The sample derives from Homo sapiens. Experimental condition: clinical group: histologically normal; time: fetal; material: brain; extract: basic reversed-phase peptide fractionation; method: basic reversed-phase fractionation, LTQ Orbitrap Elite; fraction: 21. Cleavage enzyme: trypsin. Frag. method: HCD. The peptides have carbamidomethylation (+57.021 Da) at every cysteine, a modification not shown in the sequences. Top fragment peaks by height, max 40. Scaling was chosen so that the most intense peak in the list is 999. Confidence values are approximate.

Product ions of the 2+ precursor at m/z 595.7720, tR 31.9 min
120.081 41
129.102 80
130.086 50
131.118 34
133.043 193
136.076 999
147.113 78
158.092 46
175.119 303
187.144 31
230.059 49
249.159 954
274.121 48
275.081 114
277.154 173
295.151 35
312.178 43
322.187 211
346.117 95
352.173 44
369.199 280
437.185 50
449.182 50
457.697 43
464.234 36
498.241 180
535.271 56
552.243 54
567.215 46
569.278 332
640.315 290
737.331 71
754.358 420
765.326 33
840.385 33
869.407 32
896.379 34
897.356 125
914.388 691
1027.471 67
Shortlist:
- YLCNAAEGHR | 99%
Modifications: only the fixed ones
Chemical formula: C49H75N17O16S
Explained intensity: 87%
Cleavages seen: 9 of 9
Taxon: Homo sapiens
Neutral mass: 1189.529 Da
Stretches of unproven order: none
Ions assigned:
y(1)	175.12
y(2)	312.18
y(3)	369.20
y(4)	498.24
y(5)	569.28
y(6)	640.32
y(7)	754.36
y(8)	914.39
y(8)^2	457.70
y(9)	1027.47
b(2)	277.15
b(3)	437.19
y(1)-NH3	158.09
y(2)-NH3	295.15
y(3)-NH3	352.17
y(7)-NH3	737.33
y(8)-H2O	896.38
y(8)-NH3	897.36
y(8)-NH3^2	449.18
a(2)	249.16
LC internal	274.12
CN internal	275.08
CNA internal	346.12
immonium C(cam)	133.04
immonium Y	136.08